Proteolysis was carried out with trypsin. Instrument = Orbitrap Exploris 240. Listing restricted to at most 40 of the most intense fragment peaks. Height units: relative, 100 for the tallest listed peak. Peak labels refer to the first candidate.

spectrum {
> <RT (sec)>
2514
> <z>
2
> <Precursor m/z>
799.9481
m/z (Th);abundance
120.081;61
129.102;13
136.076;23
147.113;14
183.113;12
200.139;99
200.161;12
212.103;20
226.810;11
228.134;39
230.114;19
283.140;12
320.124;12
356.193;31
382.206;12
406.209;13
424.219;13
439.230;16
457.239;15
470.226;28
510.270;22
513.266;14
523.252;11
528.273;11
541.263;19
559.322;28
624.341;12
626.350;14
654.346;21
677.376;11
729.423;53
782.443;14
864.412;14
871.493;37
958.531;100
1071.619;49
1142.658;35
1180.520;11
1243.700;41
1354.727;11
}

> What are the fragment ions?
129.102 y1-18, 147.113 y1, 200.139 a2, 212.103 internal QT-18, 228.134 b2, 230.114 internal QT, 356.193 b3, 439.230 b4-18, 457.239 b4, 510.270 b5-18, 528.273 b5, 559.322 y5, 624.341 b6-17, 677.376 y14-18^2+, 729.423 y7, 871.493 y9, 958.531 y10, 1071.619 y11, 1142.658 y12, 1243.700 y13, 1354.727 y14-17

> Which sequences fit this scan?
NIQTAISAAGLGNQIK (0.99)

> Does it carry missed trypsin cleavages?
The peptide contains none.

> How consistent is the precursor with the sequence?
Since the calculated m/z is 799.9467, the error works out to +1.8 ppm.

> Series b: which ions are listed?
b2, b3, b4 and b5.